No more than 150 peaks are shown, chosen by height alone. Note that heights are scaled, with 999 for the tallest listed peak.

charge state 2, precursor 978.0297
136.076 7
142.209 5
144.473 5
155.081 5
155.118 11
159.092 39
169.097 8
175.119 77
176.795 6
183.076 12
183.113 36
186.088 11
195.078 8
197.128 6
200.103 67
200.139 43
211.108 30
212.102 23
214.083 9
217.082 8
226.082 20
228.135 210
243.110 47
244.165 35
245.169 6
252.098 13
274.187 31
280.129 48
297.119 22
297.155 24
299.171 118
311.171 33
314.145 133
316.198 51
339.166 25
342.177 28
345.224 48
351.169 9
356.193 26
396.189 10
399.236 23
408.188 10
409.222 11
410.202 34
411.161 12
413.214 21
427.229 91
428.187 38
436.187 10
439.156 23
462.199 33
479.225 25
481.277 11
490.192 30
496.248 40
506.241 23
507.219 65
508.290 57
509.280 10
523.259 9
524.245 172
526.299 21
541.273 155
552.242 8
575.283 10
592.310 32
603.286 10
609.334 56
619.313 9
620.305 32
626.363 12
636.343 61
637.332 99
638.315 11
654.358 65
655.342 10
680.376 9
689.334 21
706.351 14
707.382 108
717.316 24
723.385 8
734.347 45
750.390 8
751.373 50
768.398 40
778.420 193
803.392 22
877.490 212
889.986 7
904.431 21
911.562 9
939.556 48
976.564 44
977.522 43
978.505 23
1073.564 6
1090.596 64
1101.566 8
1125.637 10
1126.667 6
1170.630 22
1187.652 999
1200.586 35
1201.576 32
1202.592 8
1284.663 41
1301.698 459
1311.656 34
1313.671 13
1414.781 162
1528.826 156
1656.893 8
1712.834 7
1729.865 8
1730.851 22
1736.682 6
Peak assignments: y1 = 175.119, y2 = 274.187, y3 = 345.224, y4 = 508.290, y5 = 636.343, y6 = 707.382, y7 = 778.420, y8 = 877.490, y10 = 1090.596, y11 = 1187.652, y12 = 1301.698, y13 = 1414.781, y14 = 1528.826, y15 = 1656.893, b2 = 228.135, b3 = 299.171, b4 = 427.229, b5 = 541.273, b6 = 654.358, b7 = 768.398, y5-NH3 = 619.313, y10-NH3 = 1073.564, y11-NH3 = 1170.630, y12-NH3 = 1284.663, b2-NH3 = 211.108, b4-H2O = 409.222, b4-NH3 = 410.202, b5-H2O = 523.259, b5-NH3 = 524.245, b6-NH3 = 637.332, b7-H2O = 750.390, b7-NH3 = 751.373, a2 = 200.139, a4 = 399.236, a6 = 626.363, int(NA) = 186.088, int(AQ) = 200.103, int(NP) = 212.102, int(QN) = 243.110, int(PNV) = 311.171, int(NAQ) = 314.145, int(NIN) = 342.177, int(QNI) = 356.193, int(NAQN) = 428.187, int(PNVVA) = 481.277, imm. Y = 136.076
Proposed peptides:
1) LNAQNINPNVVAAQYAVR	0.99
PTMs: none
Formula: C85H139N27O26
Calculated mass: 1954.0385 Da
Precursor error: +3.3 ppm
Intensity explained: 75%
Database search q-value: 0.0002
Precursor neutral mass: 1954.045 Da

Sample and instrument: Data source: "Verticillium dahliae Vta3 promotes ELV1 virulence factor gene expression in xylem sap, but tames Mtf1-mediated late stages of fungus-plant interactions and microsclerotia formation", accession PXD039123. The sample was taken from Verticillium dahliae JR2. Conditions of this sample: strain: JR2; material: mycelium; medium: potato dextrose medium; time: 5 days growth; extract: GFP-Trap pull-down eluate. The proteins underwent trypsin digestion. Acquisition instrument: Q Exactive HF. Charge deconvolution was applied to those fragments whose charge was readable.